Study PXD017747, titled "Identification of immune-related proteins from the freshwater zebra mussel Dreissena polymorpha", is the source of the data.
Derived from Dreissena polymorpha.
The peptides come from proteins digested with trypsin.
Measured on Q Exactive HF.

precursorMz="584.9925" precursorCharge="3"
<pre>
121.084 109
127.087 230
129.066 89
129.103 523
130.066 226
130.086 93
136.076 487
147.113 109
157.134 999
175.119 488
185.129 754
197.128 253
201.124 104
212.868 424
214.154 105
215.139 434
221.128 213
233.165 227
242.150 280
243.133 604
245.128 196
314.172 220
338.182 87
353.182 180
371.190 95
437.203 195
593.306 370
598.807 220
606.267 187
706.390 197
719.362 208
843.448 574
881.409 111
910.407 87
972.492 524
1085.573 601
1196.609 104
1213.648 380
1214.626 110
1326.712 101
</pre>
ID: IALEIQLEHLRPFSS
Assignment confidence: very high, 98%
Modifications: none; Elemental formula: C80H129N21O23; Calculated monoisotopic mass: 1751.9570 Da; Mass error: -0.8 ppm; Intensity explained: 59%; Bonds covered: 8 of 14; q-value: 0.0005; Taxon: Dreissena polymorpha; Precursor neutral mass: 1751.956 Da
Peak assignments:
157.134	a2
185.129	b2
214.154	IQ-CO internal
215.139	LE-CO internal
242.150	IQ internal
243.133	LE internal
245.128	PF internal
314.172	ALE internal
353.182	EIQ-H2O internal
371.190	EIQ internal
437.203	y4
593.306	y5
598.807	y10-NH3 2+
706.390	y6
843.448	y7
972.492	y8
1085.573	y9
1196.609	y10-NH3
1326.712	y11